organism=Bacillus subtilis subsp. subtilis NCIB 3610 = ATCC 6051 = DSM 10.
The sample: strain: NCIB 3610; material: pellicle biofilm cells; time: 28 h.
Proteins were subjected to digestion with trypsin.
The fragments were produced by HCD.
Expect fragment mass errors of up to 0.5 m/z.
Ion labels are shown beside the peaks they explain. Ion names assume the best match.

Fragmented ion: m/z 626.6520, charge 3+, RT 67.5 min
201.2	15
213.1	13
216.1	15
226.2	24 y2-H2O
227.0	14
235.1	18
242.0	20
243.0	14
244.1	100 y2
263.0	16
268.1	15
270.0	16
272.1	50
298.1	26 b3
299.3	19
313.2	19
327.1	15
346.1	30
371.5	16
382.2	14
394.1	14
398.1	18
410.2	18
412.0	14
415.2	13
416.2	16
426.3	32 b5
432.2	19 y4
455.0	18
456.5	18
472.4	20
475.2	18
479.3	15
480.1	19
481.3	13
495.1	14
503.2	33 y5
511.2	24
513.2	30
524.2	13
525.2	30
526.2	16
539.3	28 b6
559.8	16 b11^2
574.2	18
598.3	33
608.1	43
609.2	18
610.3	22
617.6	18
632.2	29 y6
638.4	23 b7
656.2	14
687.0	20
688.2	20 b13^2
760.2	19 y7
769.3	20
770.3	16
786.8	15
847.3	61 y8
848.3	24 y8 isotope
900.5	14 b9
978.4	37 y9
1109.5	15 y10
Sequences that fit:
* LALAGLVMMMSQEAGMPK - 0.99
Formula: C80H140N20O23S4
Explained intensity: 37%
Bond coverage: 12 of 17
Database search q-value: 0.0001
Observed mass: 1876.934 Da
Order taken from the database: L1-L3, A4-G5, G15-M16, P17-K18